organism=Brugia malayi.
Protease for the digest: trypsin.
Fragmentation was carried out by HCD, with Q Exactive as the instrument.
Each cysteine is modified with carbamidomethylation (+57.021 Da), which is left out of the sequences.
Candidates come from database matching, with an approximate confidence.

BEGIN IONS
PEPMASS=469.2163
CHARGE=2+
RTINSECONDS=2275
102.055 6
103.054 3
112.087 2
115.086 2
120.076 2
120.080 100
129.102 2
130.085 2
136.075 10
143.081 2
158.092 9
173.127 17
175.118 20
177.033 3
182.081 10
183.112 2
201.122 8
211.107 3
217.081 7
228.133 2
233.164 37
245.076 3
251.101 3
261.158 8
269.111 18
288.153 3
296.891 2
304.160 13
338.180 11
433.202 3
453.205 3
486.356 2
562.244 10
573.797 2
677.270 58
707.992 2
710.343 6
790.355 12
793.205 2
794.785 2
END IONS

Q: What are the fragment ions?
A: 175.118 (y1+ +R); 304.160 (y2+ +E); 433.202 (y3+ +E); 562.244 (y4+ +E); 677.270 (y5+ +D); 790.355 (y6+ +L); 261.158 (b2+ +FL); 158.092 (y1-NH3+); 233.164 (a2+); 217.081 (internal DE-CO); 245.076 (internal DE); 102.055 (imm(E)); 112.087 (imm(R-NH3)); 120.080 (imm(F))

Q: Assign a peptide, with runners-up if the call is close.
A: FLDEEER
Estimated confidence: high

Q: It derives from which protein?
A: Bm5991 (Bm5991, A0A0H5S752), residues 231 to 237.